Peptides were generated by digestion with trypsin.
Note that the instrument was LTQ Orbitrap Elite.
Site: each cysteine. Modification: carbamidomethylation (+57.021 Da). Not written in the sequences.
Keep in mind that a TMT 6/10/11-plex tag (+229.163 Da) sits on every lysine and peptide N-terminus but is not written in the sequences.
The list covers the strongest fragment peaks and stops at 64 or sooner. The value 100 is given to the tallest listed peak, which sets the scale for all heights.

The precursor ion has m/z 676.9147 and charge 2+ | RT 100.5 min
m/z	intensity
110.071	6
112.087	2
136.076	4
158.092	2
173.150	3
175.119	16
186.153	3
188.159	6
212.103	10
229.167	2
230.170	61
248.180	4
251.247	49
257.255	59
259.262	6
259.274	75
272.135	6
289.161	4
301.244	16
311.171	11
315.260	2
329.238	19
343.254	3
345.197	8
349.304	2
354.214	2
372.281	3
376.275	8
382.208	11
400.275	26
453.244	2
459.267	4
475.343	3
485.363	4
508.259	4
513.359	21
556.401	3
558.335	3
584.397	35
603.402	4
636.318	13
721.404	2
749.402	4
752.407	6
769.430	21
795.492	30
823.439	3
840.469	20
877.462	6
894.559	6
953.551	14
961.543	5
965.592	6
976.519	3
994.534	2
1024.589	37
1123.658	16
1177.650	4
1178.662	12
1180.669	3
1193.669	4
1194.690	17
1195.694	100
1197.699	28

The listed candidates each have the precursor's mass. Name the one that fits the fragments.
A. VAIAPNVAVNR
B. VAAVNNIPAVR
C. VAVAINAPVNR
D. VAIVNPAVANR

Candidate A. Matching b and y ions: 15 for A, 5 for B, 7 for C and 10 for D.

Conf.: 0.99
Ion assignments: {"R-NH3 immonium": 112.087, "y1-NH3": 158.092, "y1": 175.119, "whole tag": 230.170, "y2-NH3": 272.135, "y2": 289.161, "a1": 301.244, "internal PNV": 311.171, "b1": 329.238, "a2": 372.281, "internal APNV": 382.208, "b2": 400.275, "y4": 459.267, "a3": 485.363, "b3": 513.359, "a4": 556.401, "y5": 558.335, "b4": 584.397, "y7-NH3": 752.407, "y7": 769.430, "b6": 795.492, "y8-NH3": 823.439, "y8": 840.469, "b7": 894.559, "y9": 953.551, "b8": 965.592, "y10": 1024.589}
Apparently also in the isolation window: DYQLQVK, charge 2, m/z 676.40; its peaks: y1 376.275, y2 475.343, b2 508.259, y3 603.402, b3 636.318, b4 749.402, b5 877.462